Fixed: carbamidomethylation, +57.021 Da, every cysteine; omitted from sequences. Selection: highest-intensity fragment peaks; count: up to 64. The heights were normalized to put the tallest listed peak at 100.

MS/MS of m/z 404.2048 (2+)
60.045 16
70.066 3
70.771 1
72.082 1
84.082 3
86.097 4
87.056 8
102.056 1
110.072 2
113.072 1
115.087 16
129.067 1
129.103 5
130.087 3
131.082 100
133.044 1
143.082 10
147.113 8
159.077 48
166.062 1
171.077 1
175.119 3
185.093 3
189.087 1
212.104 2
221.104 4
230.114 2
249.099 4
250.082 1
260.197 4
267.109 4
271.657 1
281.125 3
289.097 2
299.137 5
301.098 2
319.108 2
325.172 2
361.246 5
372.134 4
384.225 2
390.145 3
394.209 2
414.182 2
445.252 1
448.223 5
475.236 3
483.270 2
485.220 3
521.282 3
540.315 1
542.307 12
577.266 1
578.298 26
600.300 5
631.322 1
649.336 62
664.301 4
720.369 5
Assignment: SAAGCTIK
ID confidence: secure
Precursor error: -0.7 ppm
Intensity explained: 77%
Bonds covered: 7 of 7
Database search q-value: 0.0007
Observed mass: 806.395 Da
Stretches of unproven order: none
Peaks accounted for: [(60.045, "a1"), (84.082, "K-17 immonium"), (86.097, "L/I immonium"), (115.087, "internal AA-28"), (129.067, "internal AG"), (129.103, "y1-18"), (130.087, "y1-17"), (131.082, "a2"), (133.044, "C(cam) immonium"), (143.082, "internal AA"), (147.113, "y1"), (159.077, "b2"), (212.104, "b3-18"), (230.114, "b3"), (260.197, "y2"), (289.097, "internal AGC"), (301.098, "internal GCT-18"), (319.108, "internal GCT"), (325.172, "y6(2+)"), (361.246, "y3"), (390.145, "internal AGCT"), (521.282, "y4"), (578.298, "y5"), (631.322, "y6-18"), (649.336, "y6"), (720.369, "y7")]

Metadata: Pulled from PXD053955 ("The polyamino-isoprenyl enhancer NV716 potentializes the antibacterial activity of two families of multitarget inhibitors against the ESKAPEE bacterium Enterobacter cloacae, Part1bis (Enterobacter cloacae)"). The sample analysed here came from Enterobacter cloacae. The sample: strain: ATCC 23355; material: cell lysate; extract: streptavidin enrichment of click-labelled proteins. Proteolysis was carried out with trypsin. Mass spectrometer: Q Exactive Plus. The peak lists were processed by MaxQuant, which moves fragments of known charge to their 1+ m/z.